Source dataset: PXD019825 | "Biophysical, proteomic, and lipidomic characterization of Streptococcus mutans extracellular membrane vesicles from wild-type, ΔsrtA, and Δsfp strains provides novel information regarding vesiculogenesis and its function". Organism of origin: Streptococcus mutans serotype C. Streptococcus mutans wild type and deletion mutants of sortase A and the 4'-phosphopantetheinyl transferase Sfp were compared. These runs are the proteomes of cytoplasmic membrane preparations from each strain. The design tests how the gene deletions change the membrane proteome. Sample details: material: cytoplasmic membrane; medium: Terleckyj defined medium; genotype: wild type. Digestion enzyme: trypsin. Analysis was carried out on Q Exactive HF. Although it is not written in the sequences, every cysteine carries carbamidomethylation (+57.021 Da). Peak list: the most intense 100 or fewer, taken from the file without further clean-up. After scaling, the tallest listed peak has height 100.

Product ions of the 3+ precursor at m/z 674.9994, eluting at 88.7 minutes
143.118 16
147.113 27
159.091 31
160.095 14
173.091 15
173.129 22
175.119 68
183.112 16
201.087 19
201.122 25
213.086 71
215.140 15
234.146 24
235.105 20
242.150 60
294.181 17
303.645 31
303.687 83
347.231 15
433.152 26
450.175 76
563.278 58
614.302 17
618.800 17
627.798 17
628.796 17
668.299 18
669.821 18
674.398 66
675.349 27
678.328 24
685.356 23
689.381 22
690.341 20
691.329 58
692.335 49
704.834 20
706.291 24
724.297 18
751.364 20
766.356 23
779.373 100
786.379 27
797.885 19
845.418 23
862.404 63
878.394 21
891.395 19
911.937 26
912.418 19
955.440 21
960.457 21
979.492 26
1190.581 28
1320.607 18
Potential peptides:
#1 LQVGDTAPDFSLTDTDLSK - 99%
Mods: none
Elemental formula: C87H139N21O34
Calculated mass: 2021.9793 Da
Precursor error: -1.5 ppm
Explained intensity: 22%
Assignments:
| m/z | ion |
|---|---|
| 147.113 | y1 |
| 234.146 | y2 |
| 242.150 | b2 |
| 347.231 | y3 |
| 614.302 | b6 |
| 669.821 | y12 2+ |
| 678.328 | y6 |
| 685.356 | b7 |
| 779.373 | y7 |
| 955.440 | y18 2+ |
| 979.492 | y9 |
| 1320.607 | y12-H2O |